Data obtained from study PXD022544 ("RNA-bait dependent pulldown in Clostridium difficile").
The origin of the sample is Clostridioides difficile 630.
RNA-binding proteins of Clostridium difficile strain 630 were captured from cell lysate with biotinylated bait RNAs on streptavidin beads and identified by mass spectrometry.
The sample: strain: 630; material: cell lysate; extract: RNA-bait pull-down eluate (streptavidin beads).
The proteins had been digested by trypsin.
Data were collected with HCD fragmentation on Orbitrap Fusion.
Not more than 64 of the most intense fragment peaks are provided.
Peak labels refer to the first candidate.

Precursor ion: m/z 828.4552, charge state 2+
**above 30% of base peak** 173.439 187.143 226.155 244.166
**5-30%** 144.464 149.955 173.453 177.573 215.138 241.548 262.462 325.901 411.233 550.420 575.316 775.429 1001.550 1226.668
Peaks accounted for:
m/z 244.166: y2
m/z 575.316: y5
m/z 775.429: y7
m/z 1226.668: y11
m/z 215.138: b2
m/z 226.155: y2-H2O
m/z 187.143: a2
Leading candidate: TISQPKPELSPYAPK [0.90]
Theoretical neutral mass: 1654.8930 Da | Error: +1.7 ppm | Explained intensity: 45% | Protein match: Polyribonucleotide nucleotidyltransferase (pnp, Q18BI4) | Location: 542-556 | Protein's organism: Clostridioides difficile | Measured neutral mass: 1654.896 Da | Order not fixed by the main ion series: T1-I2, S3-Q4, P5-E8, L9-S10, P11-A13, P14-K15